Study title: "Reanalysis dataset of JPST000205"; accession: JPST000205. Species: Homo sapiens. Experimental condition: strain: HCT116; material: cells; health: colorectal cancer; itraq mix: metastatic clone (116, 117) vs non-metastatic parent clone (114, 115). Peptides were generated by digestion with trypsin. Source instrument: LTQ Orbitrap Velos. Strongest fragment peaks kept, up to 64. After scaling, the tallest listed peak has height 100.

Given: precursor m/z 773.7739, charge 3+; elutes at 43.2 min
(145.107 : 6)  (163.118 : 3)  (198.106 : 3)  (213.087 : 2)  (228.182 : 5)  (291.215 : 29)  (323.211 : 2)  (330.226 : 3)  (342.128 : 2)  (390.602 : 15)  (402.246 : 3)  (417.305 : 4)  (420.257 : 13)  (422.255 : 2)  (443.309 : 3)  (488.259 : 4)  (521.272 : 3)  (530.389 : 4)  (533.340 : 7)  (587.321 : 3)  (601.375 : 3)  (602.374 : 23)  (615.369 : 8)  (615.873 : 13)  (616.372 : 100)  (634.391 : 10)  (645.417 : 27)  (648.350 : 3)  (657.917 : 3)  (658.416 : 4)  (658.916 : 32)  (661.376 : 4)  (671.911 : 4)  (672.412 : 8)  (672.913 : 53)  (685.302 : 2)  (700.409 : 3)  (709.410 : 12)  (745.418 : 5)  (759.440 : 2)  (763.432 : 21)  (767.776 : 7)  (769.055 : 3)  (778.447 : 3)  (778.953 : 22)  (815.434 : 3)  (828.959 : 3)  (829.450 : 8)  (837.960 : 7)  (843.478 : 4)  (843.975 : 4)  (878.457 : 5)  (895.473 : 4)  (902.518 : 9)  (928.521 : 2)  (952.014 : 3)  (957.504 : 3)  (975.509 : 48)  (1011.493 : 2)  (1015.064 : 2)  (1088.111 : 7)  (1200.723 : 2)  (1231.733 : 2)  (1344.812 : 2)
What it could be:
1. [+144.1021]-K[+144.1021]IDQEGK[+144.1021]IPDETLEK[+144.1021] (almost certain)
PTMs: an iTRAQ 4-plex tag on the N-terminus, an iTRAQ 4-plex tag on K1, an iTRAQ 4-plex tag on K7 and an iTRAQ 4-plex tag on K15 | Molecular formula: C91[13C]12H175N23[15N]4O32 | Theoretical neutral mass: 2318.3180 Da | Precursor error: -7.8 ppm | Species: Homo sapiens
Peak identities:
(145.107 : 6)[tag ion]  (163.118 : 3)[?]  (198.106 : 3)[?]  (213.087 : 2)[PD internal]  (228.182 : 5)[?]  (291.215 : 29)[y1]  (323.211 : 2)[b3++]  (330.226 : 3)[GK[+144.1021] internal]  (342.128 : 2)[PDE internal]  (390.602 : 15)[?]  (402.246 : 3)[y2-H2O]  (417.305 : 4)[b1]  (420.257 : 13)[y2]  (422.255 : 2)[?]  (443.309 : 3)[GK[+144.1021]I internal]  (488.259 : 4)[y7++]  (521.272 : 3)[?]  (530.389 : 4)[b2]  (533.340 : 7)[y3]  (587.321 : 3)[QEGK[+144.1021] internal]  (601.375 : 3)[?]  (602.374 : 23)[?]  (615.369 : 8)[?]  (615.873 : 13)[?]  (616.372 : 100)[b7++]  (634.391 : 10)[y4]  (645.417 : 27)[b3]  (648.350 : 3)[?]  (657.917 : 3)[?]  (658.416 : 4)[?]  (658.916 : 32)[?]  (661.376 : 4)[?]  (671.911 : 4)[?]  (672.412 : 8)[?]  (672.913 : 53)[b8++]  (685.302 : 2)[PDETLE internal]  (700.409 : 3)[y10-H2O++]  (709.410 : 12)[y10++]  (745.418 : 5)[y5-H2O]  (759.440 : 2)[?]  (763.432 : 21)[y5]  (767.776 : 7)[p-H2O+++]  (769.055 : 3)[?]  (778.447 : 3)[?]  (778.953 : 22)[b10++]  (815.434 : 3)[?]  (828.959 : 3)[y12-H2O++]  (829.450 : 8)[y12-NH3++]  (837.960 : 7)[y12++]  (843.478 : 4)[b11++]  (843.975 : 4)[b11++ isotope]  (878.457 : 5)[y6]  (895.473 : 4)[y13++]  (902.518 : 9)[b5]  (928.521 : 2)[?]  (952.014 : 3)[y14++]  (957.504 : 3)[y7-H2O]  (975.509 : 48)[y7]  (1011.493 : 2)[?]  (1015.064 : 2)[b14++]  (1088.111 : 7)[?]  (1200.723 : 2)[?]  (1231.733 : 2)[b7]  (1344.812 : 2)[b8]